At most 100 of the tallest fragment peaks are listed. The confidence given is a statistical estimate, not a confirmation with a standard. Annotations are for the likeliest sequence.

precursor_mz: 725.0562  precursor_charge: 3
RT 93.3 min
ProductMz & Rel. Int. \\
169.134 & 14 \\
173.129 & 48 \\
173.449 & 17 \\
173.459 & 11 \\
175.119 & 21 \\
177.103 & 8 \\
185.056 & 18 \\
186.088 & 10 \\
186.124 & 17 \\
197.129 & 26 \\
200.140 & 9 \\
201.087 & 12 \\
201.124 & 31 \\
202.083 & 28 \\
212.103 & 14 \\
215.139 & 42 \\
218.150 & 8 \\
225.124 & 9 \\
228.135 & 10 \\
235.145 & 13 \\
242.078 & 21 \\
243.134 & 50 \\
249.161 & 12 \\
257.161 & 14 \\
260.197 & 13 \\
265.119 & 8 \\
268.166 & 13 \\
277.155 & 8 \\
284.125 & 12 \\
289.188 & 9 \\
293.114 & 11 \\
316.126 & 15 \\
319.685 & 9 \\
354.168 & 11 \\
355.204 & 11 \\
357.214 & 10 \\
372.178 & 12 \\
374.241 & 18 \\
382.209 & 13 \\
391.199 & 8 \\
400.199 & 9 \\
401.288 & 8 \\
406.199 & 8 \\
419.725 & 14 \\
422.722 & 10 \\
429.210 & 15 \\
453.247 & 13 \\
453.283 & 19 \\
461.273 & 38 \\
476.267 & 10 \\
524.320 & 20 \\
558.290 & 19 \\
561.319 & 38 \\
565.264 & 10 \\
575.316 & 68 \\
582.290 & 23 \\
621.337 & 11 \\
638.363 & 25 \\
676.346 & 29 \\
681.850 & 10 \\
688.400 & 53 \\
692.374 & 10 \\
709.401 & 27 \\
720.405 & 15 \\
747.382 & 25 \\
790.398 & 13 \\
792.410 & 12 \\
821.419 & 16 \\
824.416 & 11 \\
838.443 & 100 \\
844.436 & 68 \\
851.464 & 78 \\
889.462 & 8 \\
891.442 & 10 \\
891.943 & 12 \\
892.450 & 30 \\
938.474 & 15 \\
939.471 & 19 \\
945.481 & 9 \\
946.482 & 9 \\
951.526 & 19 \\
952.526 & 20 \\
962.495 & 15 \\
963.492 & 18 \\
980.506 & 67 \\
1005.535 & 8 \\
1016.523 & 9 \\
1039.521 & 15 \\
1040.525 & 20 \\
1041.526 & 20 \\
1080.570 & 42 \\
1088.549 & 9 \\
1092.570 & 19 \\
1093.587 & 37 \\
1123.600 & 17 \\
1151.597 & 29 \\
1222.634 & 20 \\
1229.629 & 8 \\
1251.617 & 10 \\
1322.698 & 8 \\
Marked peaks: 260.197 y2, 374.241 y3, 461.273 y4, 575.316 y5, 688.400 y6, 851.464 y7, 980.506 y8, 1093.587 y9, 1222.634 y10, 257.161 b3, 453.283 b5, 524.320 b6, 638.363 b7, 319.685 b7++, 709.401 b8, 355.204 b8++, 838.443 b9, 419.725 b9++, 951.526 b10, 476.267 b10++, 1080.570 b11, 1322.698 b13, 357.214 y3-NH3, 558.290 y5-NH3, 962.495 y8-H2O, 621.337 b7-NH3, 692.374 b8-NH3, 821.419 b9-NH3, 891.943 b17-NH3++, 169.134 int PV-CO, 186.088 int AN, 186.124 int GK, 197.129 int PV, 200.140 int LN-CO, 201.087 int AE, 202.083 int NS, 215.139 int EI-CO, 225.124 int EI-H2O, 228.135 int LN, 243.134 int EI, 249.161 int YL-CO, 265.119 int EY-CO, 268.166 int PVA, 277.155 int YL, 293.114 int EY, 316.126 int NSN, 354.168 int EIE-H2O, 372.178 int EIE, 382.209 int PVAN, 391.199 int YLN, 406.199 int IEY, 429.210 int LNSN, 453.247 int PVANA, 582.290 int PVANAE, 952.526 b10 isotope, 963.492 y8-H2O isotope
Putative peptide: AGKPVANAEIEIEYLNSNIK
Certainty: 99%
Formula: C96H157N25O32; Calculated monoisotopic mass: 2172.1426 Da; Matched intensity: 62%; Backbone bonds with an ion: 15 of 19; From protein: DUF4198 domain-containing protein (HMPREF0397_1623, D5REI8); Position in protein: 187-206; Neutral mass: 2172.147 Da

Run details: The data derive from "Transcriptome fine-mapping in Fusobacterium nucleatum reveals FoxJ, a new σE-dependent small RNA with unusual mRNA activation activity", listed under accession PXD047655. Sample source (organism): Fusobacterium nucleatum subsp. nucleatum ATCC 23726. Enzyme: trypsin. The peptide ions were fragmented by HCD; the mass spectrometer was Orbitrap Fusion.